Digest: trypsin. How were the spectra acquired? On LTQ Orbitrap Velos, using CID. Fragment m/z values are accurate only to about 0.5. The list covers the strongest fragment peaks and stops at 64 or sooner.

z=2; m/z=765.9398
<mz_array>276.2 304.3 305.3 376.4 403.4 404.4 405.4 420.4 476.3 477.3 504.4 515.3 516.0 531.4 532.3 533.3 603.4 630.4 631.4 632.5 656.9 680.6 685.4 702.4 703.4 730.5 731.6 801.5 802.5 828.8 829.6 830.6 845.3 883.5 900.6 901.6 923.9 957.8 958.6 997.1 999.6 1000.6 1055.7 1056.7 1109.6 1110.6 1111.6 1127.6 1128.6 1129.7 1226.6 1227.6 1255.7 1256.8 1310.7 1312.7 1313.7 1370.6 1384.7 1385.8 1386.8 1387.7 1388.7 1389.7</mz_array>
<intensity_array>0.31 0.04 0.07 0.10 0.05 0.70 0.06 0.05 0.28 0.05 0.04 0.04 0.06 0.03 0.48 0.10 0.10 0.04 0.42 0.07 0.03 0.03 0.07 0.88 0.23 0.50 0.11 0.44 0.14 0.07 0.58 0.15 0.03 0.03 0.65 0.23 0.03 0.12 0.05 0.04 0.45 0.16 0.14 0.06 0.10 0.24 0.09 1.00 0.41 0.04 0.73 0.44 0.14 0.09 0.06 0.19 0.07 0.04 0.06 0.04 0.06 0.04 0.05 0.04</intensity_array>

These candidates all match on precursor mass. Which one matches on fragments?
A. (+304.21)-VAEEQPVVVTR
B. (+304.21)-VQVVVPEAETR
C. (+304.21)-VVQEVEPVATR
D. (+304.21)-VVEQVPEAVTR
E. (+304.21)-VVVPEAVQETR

Answer: B
b and y ions that find a matching peak: 6 for A, 14 for B, 6 for C, 5 for D and 9 for E.

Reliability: 99%
Interpreted peaks:
276.2: y2
376.4: a1
404.4: b1
405.4: b1 isotope
476.3: y4
477.3: y4 isotope
504.4: a2
515.3: b2-NH3
532.3: b2
533.3: b2 isotope
603.4: a3
631.4: b3
632.5: b3 isotope
685.4: y6-NH3
702.4: y6
703.4: y6 isotope
730.5: b4
731.6: b4 isotope
801.5: y7
802.5: y7 isotope
829.6: b5
830.6: b5 isotope
883.5: y8-NH3
900.6: y8
901.6: y8 isotope
999.6: y9
1000.6: y9 isotope
1055.7: b7
1056.7: b7 isotope
1109.6: y10-H2O or b8-NH3
1110.6: y10-NH3
1111.6: y10-NH3 isotope
1127.6: y10
1128.6: y10 isotope
1255.7: b9
1256.8: b9 isotope